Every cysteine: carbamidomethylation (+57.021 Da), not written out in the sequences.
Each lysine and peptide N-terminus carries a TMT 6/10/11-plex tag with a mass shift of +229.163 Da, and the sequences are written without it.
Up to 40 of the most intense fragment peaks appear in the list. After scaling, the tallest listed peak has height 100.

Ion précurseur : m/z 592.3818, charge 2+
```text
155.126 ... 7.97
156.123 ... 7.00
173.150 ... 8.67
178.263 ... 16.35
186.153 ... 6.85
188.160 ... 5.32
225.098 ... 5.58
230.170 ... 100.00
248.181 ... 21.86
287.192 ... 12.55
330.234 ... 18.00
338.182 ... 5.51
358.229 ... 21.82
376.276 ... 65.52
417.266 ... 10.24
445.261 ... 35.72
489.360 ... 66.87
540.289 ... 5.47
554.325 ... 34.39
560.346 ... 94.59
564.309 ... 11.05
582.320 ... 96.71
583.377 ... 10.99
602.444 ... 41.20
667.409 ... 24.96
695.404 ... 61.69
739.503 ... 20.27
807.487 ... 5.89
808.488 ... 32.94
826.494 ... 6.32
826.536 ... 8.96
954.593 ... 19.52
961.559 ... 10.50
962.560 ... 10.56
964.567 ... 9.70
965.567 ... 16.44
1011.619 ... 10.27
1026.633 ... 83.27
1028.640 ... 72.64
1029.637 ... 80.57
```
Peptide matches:
* GASHILK (confidence 0.98)
Modifications: only the fixed ones; Chemical formula: C48[13C]8H96N12[15N]2O13; Backbone bonds with an ion: 6 of 6; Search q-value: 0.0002; Measured neutral mass: 1182.749 Da; Residues the ladder does not order: none
Peak identities:
internal SH	225.098
cleaved tag	230.170
b1	287.192
a2	330.234
internal SHI	338.182
b2	358.229
y1	376.276
a3	417.266
b3	445.261
y2	489.360
a4	554.325
b4-H2O	564.309
b4	582.320
prec-H2O(2+)	583.377
y3	602.444
a5	667.409
b5	695.404
y4	739.503
b6	808.488
y5	826.536

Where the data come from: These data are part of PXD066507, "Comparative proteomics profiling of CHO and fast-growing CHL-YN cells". Biological source: Cricetulus griseus. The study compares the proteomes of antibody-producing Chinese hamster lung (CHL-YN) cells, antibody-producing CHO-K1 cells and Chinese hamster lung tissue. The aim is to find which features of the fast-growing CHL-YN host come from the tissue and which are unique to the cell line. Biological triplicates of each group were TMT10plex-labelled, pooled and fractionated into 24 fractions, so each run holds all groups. Recorded for this sample: tmt channels: CHO-K1-IgG cells, CHL-YN-IgG cells, lung tissue (triplicates); fraction: 12. Digestion enzyme: trypsin. How were the spectra acquired? On Orbitrap Fusion Lumos, using HCD.